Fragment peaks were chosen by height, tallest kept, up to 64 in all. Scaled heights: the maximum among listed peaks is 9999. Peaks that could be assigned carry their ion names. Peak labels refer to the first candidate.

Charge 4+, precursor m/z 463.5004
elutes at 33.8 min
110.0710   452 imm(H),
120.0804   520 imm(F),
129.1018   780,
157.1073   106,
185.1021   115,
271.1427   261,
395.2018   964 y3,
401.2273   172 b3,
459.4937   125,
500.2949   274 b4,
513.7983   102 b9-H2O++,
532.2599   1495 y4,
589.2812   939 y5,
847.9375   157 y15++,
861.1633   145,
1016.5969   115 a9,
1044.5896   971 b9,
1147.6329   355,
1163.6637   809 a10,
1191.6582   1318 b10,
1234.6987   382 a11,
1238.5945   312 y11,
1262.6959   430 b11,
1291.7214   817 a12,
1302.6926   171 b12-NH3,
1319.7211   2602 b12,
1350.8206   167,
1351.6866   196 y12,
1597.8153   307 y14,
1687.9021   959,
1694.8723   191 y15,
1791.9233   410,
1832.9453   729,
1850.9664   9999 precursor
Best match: RPFVISRSTFAGHGRY
Conf.: 99%
PTMs: none | Elemental formula: C84H127N27O21 | Monoisotopic mass: 1849.9700 Da | Error: +1.4 ppm | Intensity explained: 85% | Bond coverage: 10 of 15 | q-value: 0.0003

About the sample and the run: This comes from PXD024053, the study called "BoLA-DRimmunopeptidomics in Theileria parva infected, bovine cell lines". The sample was prepared from Bos taurus. Protease digestion: not performed.